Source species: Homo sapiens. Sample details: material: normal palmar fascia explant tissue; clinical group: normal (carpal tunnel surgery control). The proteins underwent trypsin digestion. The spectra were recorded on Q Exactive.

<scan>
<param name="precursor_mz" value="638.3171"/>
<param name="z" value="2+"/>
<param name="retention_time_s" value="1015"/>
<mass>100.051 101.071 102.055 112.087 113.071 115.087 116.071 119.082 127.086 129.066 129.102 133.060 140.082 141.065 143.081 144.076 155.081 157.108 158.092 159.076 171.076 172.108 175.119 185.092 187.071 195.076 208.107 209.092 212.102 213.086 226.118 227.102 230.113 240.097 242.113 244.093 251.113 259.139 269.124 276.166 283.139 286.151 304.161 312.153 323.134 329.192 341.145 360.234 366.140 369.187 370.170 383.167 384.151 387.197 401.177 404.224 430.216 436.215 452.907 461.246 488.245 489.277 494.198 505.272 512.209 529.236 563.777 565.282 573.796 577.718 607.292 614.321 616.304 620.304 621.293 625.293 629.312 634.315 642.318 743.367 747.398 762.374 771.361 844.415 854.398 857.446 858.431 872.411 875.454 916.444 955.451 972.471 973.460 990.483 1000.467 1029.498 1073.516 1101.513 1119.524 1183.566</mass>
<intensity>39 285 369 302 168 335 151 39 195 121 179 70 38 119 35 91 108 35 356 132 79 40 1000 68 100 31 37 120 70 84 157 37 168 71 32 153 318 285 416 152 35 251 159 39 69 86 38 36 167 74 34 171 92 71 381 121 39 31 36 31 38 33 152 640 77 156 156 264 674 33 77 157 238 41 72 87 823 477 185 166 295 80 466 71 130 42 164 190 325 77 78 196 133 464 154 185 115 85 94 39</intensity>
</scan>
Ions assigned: immonium Q (101.071); a1 (102.055); immonium R-17 (112.087); y1-18 (157.108); y1-17 (158.092); y1 (175.119); int. TQ-18 (212.102); int. TQ (230.113); int. DQ (244.093); y2-17 (259.139); b2-17 (269.124); y2 (276.166); b2 (286.151); b3-18 (383.167); b3-17 (384.151); y3-17 (387.197); b3 (401.177); y3 (404.224); y4-17 (488.245); y4 (505.272); b4-17 (512.209); b4 (529.236); y9-17(2+) (565.282); y9(2+) (573.796); a5 (614.321); y5-18 (616.304); b5-17 (625.293); prec-18(2+) (629.312); y5 (634.315); b5 (642.318); a6 (743.367); y6 (747.398); b6 (771.361); a7 (844.415); b7-18 (854.398); y7-18 (857.446); y7-17 (858.431); b7 (872.411); y7 (875.454); y8-18 (972.471); y8-17 (973.460); y8 (990.483); b8 (1000.467); a9 (1073.516); b9 (1101.513)
Sequences that fit: {"ERDQLETQTR": "99%"}
Elemental formula: C50H86N18O21; Intensity explained: 70%; Backbone bonds with an ion: 9 of 9; Protein: Myocilin (MYOC, Q99972); Neutral mass: 1274.620 Da